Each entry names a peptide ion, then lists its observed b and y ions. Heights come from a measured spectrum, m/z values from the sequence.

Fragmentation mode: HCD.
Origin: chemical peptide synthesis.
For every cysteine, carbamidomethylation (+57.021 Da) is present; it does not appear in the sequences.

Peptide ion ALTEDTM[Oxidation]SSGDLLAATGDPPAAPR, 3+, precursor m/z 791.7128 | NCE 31
175.119:97 y1
185.128:96 b2
256.153:58 y5++
272.172:88 y2
304.679:217 y6++
343.209:50 y3
414.246:15 y4
441.227:8 y9++
511.299:66 y5
530.246:23 b5
608.352:999 y6
631.293:14 b6
723.378:37 y7
778.329:33 b7
780.400:82 y8
881.448:115 y9
922.446:6 y19++
952.393:4 b9
952.485:58 y10
979.960:4 y20++
1009.414:18 b10
1023.522:63 y11
1124.441:125 b11
1237.525:80 b12
1421.646:1 b14

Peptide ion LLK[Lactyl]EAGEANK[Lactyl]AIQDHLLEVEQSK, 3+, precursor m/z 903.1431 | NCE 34
147.113:346 y1
227.175:484 b2
234.145:376 y2
362.203:288 y3
427.292:999 b3
491.246:580 y4
556.334:195 b4
590.314:438 y5
599.309:187 y10++
719.357:438 y6
719.880:123 y12++
755.399:126 y13++
755.909:83 b13++
832.441:452 y7
855.457:149 y14++
912.479:297 y15++
938.494:229 b16++
945.525:361 y8
947.997:441 y16++
998.515:204 b9
1041.029:743 y18++
1076.548:795 y19++
1082.584:460 y9
1141.069:392 y20++
1197.611:307 y10
1241.127:82 y21++
1269.668:81 b11
1325.670:599 y11
1438.754:575 y12
1509.791:669 y13
1510.811:373 b13
1823.950:144 y15

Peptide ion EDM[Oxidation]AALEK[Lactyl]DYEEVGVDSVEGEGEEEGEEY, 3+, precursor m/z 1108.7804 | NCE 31
182.081:999 y1
311.124:382 y2
392.112:194 b3
440.166:23 y3
463.149:353 b4
497.188:19 y4
534.186:648 b5
626.230:850 y5
647.271:666 b6
692.285:196 b11++
755.273:72 y6
776.313:227 b7
884.316:68 y7
884.385:75 b15++
941.337:78 y8
976.429:898 b8
1070.380:66 y9
1091.456:888 b9
1127.401:337 y10
1254.519:180 b10
1256.444:125 y11
1355.512:83 y12
1383.562:239 b11
1512.605:192 b12
1713.661:161 y16

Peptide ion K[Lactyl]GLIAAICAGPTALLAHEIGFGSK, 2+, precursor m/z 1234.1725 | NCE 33
147.113:31 y1
234.145:25 y2
258.145:408 b2
291.166:67 y3
371.229:999 b3
438.235:57 y4
484.313:82 b4
495.256:202 y5
555.350:107 b5
608.340:122 y6
626.387:101 b6
737.383:117 y7
739.471:31 b7
761.937:30 b15++
874.442:218 y8
945.479:193 y9
1058.563:83 y10
1089.093:36 b21++
1171.647:42 y11
1242.684:46 y12
1440.785:90 y14
1497.806:96 y15
1568.843:69 y16

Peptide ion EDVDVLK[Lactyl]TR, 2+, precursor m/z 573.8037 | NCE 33
175.119:357 y1
245.077:389 b2
276.167:177 y2
295.187:17 y4++
344.145:45 b3
459.172:73 b4
476.283:459 y3
589.367:999 y4
688.435:683 y5
803.462:982 y6
902.531:236 y7

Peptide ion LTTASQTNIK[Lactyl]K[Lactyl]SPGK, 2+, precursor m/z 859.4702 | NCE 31
147.113:113 y1
204.134:78 y2
215.139:174 b2
301.187:784 y3
316.187:97 b3
387.224:94 b4
388.219:999 y4
474.256:58 b5
588.335:438 y5
602.314:24 b6
666.362:38 y11++
703.362:33 b7
752.404:11 y13++
788.451:585 y6
817.405:87 b8
901.535:161 y7
930.489:23 b9
1015.578:260 y8
1116.626:472 y9
1130.605:69 b10
1244.684:116 y10
1331.717:215 y11
1402.754:112 y12
1503.801:79 y13
1604.849:18 y14

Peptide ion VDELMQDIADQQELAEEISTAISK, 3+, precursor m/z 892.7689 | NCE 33
147.113:140 y1
215.103:389 b2
234.145:629 y2
344.145:632 b3
347.229:281 y3
418.266:327 y4
457.229:454 b4
519.314:346 y5
588.270:218 b5
606.346:893 y6
716.328:210 b6
719.430:499 y7
831.355:349 b7
848.472:517 y8
944.439:228 b8
977.515:810 y9
1015.477:113 b9
1048.552:999 y10
1130.503:71 b10
1161.636:406 y11
1258.562:54 b11
1290.679:256 y12
1386.621:32 b12
1418.737:84 y13
1515.663:54 b13

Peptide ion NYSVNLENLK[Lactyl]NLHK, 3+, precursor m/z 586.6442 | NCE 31
147.113:999 y1
278.114:929 b2
284.172:658 y2
356.211:15 y5++
365.146:191 b3
397.256:141 y3
412.753:27 y6++
464.214:45 b4
469.775:353 y7++
511.299:879 y4
534.296:694 y8++
590.838:407 y9++
647.859:918 y10++
691.341:173 b6
697.394:374 y11++
711.415:999 y5
740.910:699 y12++
806.410:35 b13++
824.499:625 y6
934.427:96 b8
938.542:891 y7
1067.584:649 y8
1180.668:329 y9
1294.711:260 y10